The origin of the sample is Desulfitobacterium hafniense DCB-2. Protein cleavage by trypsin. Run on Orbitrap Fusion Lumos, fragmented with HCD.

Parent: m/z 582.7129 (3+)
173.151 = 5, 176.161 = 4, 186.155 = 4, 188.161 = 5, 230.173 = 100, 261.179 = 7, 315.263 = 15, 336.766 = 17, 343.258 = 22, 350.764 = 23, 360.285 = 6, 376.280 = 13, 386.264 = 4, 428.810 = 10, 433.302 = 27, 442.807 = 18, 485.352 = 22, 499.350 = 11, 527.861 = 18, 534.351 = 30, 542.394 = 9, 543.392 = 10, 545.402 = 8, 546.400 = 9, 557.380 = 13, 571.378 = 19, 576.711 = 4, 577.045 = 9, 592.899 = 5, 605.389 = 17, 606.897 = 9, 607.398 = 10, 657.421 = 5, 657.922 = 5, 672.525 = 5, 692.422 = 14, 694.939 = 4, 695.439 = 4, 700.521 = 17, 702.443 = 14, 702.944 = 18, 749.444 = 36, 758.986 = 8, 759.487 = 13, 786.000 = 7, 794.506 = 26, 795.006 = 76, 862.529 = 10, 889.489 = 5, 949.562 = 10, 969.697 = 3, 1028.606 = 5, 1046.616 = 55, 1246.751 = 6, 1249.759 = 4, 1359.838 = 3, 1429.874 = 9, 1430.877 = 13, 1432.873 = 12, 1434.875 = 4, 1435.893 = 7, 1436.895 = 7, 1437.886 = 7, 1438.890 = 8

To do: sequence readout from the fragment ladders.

With m/z 582.7129 and charge 3+, the precursor has a neutral mass of 1745.117 Da.

y ladder (C-terminus first), start = water + proton (19.018):
y1 376.280: +357.262 = K(+229.16)
y2 433.302: +57.022 = G
y3 534.351: +101.049 = T
y4 605.389: +71.038 = A
y5 692.422: +87.033 = S
y6 749.444: +57.022 = G
y7 862.529: +113.085 = L/I
y8 949.562: +87.033 = S
y9 1046.616: +97.054 = P
From the final y ion to the whole peptide (MH+): 699.51 = a gap, perhaps K(+229.16) + L/I, after taking off the terminal +229.16

b ladder, read from the N-terminal end, beginning with a proton (1.007):
b1 343.258: +342.251 = L/I with the terminal +229.16
b2 700.521: +357.263 = K(+229.16)

Result: (tmt)-LK(tmt)PSLGSATGK(tmt), 1745.102 Da (calculated). These steps cannot tell L from I.

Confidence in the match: 99%
Identified fragments: 230.173: tag ion; 315.263: a(1); 343.258: b(1); 350.764: b(2)^2; 376.280: y(1); 433.302: y(2); 442.807: b(4)^2; 499.350: b(5)^2; 527.861: b(6)^2; 534.351: y(3); 571.378: b(7)^2; 576.711: precursor-18^3; 577.045: precursor-17^3; 605.389: y(4); 606.897: b(8)^2; 607.398: b(8)^2 M+1; 657.421: b(9)^2; 657.922: b(9)^2 M+1; 672.525: a(2); 692.422: y(5); 700.521: b(2); 702.443: y(10)^2; 702.944: y(10)^2 M+1; 749.444: y(6); 862.529: y(7); 949.562: y(8); 1028.606: y(9)-18; 1046.616: y(9)